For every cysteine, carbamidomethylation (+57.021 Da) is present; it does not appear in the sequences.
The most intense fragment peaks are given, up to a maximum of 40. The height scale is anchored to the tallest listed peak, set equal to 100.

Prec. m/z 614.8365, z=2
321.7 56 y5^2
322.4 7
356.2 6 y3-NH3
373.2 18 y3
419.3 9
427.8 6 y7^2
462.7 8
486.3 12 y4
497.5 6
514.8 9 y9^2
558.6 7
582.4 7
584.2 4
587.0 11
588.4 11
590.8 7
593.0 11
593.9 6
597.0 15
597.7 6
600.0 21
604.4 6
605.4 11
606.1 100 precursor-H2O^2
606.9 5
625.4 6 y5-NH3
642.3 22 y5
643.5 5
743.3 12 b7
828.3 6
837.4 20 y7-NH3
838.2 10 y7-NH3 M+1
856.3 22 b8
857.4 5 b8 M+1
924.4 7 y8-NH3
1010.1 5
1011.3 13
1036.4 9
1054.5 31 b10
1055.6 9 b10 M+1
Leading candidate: LSSSPDRIPTR
Certainty: very strong, 99%
Runners-up: none
Modifications: none; Elemental formula: C51H89N17O18; Mass error: +1.1 ppm; Backbone bonds with an ion: 6 of 10; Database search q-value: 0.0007; Source protein: 23S rRNA m(5)U-1939 methyltransferase (C8U37_10689, A0A2T5IMB5); Residues: 69-79; Protein's organism: Trichococcus patagoniensis; Measured neutral mass: 1227.658 Da

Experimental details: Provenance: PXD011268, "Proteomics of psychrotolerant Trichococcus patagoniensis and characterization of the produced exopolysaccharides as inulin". organism=Trichococcus patagoniensis. Conditions of this sample: strain: DSM 18806T; material: cells; treatment: growth at 30 °C; extract: French press lysate, in-gel tryptic digest; fraction: gel slice b. Protease: trypsin. Instrument used: LTQ Orbitrap. Fragmentation used: CID. The fragment scans are low resolution (about ±0.5 m/z).